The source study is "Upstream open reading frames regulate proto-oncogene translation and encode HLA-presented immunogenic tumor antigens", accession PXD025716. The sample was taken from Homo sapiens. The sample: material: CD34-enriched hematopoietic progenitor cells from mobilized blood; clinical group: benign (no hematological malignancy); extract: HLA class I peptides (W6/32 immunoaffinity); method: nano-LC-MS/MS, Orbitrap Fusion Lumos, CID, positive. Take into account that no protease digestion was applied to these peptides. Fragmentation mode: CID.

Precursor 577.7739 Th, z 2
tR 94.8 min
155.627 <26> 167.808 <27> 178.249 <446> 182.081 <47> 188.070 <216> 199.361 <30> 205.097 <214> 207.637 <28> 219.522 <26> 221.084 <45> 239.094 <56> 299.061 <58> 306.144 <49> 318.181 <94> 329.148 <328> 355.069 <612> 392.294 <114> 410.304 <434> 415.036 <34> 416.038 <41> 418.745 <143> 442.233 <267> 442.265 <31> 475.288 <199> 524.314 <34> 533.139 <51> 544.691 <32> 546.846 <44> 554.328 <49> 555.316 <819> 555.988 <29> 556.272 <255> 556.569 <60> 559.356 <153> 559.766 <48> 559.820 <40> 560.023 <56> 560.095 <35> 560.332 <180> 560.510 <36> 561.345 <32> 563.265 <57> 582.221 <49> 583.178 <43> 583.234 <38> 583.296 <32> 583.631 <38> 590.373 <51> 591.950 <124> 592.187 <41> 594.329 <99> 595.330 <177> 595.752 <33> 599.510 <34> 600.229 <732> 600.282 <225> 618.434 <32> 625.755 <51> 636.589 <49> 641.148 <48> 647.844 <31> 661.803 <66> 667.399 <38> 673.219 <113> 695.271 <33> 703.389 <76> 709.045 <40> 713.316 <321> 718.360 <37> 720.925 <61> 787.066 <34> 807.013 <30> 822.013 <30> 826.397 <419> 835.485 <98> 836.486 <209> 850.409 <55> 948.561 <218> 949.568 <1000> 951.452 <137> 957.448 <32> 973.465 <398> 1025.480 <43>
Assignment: YSEGYLLFY (0.99)
Modifications: none
Monoisotopic mass: 1153.5332 Da
Error: +0.1 ppm
Matched intensity: 31%
Backbone bonds with an ion: 4 of 8
Organism: Homo sapiens
Residues whose order the peaks leave open: Y1-Y5
Peak labels: {"182.081": "y1", "329.148": "y2", "442.233": "y3", "555.316": "y4", "582.221": "b5-18", "600.229": "b5", "713.316": "b6", "826.397": "b7", "973.465": "b8"}